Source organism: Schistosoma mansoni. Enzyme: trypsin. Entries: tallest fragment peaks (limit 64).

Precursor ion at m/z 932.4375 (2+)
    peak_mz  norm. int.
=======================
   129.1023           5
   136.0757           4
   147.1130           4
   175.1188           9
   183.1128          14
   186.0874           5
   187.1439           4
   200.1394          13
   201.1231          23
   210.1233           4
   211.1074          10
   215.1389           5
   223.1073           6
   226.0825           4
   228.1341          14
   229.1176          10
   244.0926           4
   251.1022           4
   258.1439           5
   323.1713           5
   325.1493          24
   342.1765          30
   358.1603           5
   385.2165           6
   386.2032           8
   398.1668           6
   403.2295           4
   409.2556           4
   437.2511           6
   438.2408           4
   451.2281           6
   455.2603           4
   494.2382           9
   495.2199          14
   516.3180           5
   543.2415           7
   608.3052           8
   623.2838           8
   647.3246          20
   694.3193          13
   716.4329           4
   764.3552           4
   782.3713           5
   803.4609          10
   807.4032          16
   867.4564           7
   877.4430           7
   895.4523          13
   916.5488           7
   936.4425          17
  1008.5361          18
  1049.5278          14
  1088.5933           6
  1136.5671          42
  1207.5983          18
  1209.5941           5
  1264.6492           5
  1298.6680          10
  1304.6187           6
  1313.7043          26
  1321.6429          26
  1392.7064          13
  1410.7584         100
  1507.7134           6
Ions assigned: 175.1188 is y1 | 494.2382 is y4 | 623.2838 is y5 | 694.3193 is y6 | 807.4032 is y7 | 936.4425 is y8 | 1049.5278 is y9 | 1136.5671 is y10 | 1207.5983 is y11 | 1321.6429 is y12 | 229.1176 is b2 | 358.1603 is b3 | 543.2415 is b5 | 1304.6187 is y12-NH3 | 211.1074 is b2-H2O | 201.1231 is a2 | 386.2032 is int(NASL)
Possible peptides:
  DLENANASLELAETSMR (99%)
PTMs: none; Calculated mass: 1862.8680 Da; Error: -4.1 ppm; Share of listed intensity explained: 33%; Cleavages seen: 12 of 16; Precursor neutral mass: 1862.860 Da; Residues whose order the peaks leave open: D1-L2, N4-A5, T14-M16